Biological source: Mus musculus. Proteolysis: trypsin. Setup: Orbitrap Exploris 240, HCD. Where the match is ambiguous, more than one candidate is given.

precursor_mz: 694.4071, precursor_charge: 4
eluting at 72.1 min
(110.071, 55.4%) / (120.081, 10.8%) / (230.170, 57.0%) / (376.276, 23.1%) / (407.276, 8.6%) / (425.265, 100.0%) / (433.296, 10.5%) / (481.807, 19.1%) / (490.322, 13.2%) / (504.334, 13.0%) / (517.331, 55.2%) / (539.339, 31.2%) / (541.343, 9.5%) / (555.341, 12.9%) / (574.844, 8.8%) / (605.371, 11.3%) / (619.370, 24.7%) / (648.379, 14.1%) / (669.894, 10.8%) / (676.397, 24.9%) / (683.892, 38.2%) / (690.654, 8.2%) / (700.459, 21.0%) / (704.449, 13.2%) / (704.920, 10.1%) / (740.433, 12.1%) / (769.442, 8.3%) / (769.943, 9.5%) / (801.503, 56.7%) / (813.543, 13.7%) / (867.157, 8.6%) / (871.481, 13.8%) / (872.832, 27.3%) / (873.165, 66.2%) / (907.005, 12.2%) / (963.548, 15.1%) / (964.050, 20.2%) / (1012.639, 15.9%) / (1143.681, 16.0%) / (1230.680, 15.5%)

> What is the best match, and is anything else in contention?
[TMT6plex]-FK[TMT6plex]DIFQEIFDK[TMT6plex]HYK[TMT6plex] - 0.99

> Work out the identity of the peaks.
[(425.265, "b3^2+"), (230.170, "whole tag"), (110.071, "immonium H"), (517.331, "y4^2+"), (683.892, "b7^2+"), (539.339, "y2"), (676.397, "y3"), (619.370, "b6^2+"), (376.276, "y1"), (964.050, "y11^2+ M+1"), (481.807, "b4^2+"), (963.548, "y11^2+"), (648.379, "y6^2+"), (871.481, "b10^2+"), (555.341, "b5^2+"), (907.005, "y10^2+"), (740.433, "b8^2+"), (120.081, "immonium F"), (704.920, "y7^2+"), (769.943, "y8^2+ M+1"), (574.844, "y5^2+"), (769.442, "y8^2+")]
Another precursor seems to contribute: [TMT6plex]-LFPLIQAMHPSLAGK[TMT6plex], 3+, precursor 694.42. Ions: y2 433.296, b2 490.322, y3 504.334, b4 700.459, y5 704.449, y6 801.503, b5 813.543, b7 1012.639, b8 1143.681